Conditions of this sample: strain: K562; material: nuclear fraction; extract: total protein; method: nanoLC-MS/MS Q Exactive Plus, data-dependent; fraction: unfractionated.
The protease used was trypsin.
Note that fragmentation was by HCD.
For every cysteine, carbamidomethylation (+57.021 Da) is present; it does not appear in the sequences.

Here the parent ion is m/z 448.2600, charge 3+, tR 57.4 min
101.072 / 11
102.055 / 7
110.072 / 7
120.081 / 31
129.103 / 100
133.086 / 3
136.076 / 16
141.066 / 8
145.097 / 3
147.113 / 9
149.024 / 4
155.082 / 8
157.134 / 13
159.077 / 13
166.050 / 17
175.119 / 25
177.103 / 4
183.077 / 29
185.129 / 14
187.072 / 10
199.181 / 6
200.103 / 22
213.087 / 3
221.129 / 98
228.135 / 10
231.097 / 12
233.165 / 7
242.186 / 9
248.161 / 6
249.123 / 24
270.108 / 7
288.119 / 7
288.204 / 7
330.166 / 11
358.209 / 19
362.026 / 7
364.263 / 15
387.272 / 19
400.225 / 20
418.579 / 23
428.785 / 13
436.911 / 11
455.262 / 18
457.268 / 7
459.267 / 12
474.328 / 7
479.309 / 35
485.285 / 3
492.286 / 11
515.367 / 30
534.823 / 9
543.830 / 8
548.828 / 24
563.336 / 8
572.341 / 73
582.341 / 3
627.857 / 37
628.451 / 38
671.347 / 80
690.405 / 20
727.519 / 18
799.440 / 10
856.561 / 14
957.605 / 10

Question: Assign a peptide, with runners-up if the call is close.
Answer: AQGETEVLKVIR 99%

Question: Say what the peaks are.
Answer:
y1 +R 175.119
y2 +I 288.204
y3 +V 387.272
y4 +K 515.367
y5 +L 628.451
y6 +V 727.519
y6^2 364.263
y7 +E 856.561
y7^2 428.785
y8 +T 957.605
y8^2 479.309
y9^2 +E 543.830
y10^2 +G 572.341
b2 +AQ 200.103
y9-H2O^2 534.823
y10-H2O^2 563.336
y11-NH3^2 627.857
b2-NH3 183.077
GET-H2O internal 270.108
GET internal 288.119
TEV internal 330.166
imm Q 101.072
imm E 102.055

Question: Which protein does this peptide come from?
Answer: Ribosome biogenesis protein NSA2 homolog (NSA2, O95478), residues 126 to 137.

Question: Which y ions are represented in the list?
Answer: y1, y2, y3, y4, y5, y6, y7, y8, y9 and y10.

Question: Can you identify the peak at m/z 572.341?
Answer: m/z 572.341 corresponds to y10^2, i.e. the last 10 residues (GETEVLKVIR), charge 2+.